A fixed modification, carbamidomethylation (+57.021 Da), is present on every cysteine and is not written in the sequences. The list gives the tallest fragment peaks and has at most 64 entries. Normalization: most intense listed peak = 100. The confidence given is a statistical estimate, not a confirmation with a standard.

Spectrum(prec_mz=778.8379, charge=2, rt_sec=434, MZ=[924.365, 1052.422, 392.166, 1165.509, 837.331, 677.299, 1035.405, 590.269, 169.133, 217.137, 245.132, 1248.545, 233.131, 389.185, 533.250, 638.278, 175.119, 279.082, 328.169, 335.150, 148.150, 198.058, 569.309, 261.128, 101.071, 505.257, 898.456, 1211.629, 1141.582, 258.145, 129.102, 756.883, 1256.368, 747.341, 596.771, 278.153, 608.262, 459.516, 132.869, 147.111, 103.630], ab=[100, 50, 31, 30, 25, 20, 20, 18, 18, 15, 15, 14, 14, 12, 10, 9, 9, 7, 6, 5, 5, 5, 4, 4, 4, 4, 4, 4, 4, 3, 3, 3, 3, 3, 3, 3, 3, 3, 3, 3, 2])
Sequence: LMM(ox)LQSCSGPTCR (likely, 70%); LM(ox)MLQSCSGPTCR (unlikely, 30%)
Same sequence; the site is what is uncertain.
Fragment matches under the best match: 101.071 imm(Q); 175.119 y1; 217.137 a2; 233.131 int M(ox)L-CO; 245.132 b2; 261.128 int M(ox)L; 279.082 int MM(ox); 328.169 b3-CH4SO; 335.150 y2; 389.185 int M(ox)LQ; 392.166 b3; 505.257 b4; 533.250 y4; 569.309 b5-CH4SO; 590.269 y5; 677.299 y6; 837.331 y7; 924.365 y8; 1035.405 y9-NH3; 1052.422 y9; 1165.509 y10; 1248.545 y11-CH4SO

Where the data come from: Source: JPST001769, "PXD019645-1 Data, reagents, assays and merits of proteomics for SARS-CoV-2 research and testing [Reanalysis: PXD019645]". Enzyme used for proteolysis: trypsin. Instrument used: Orbitrap Fusion Lumos.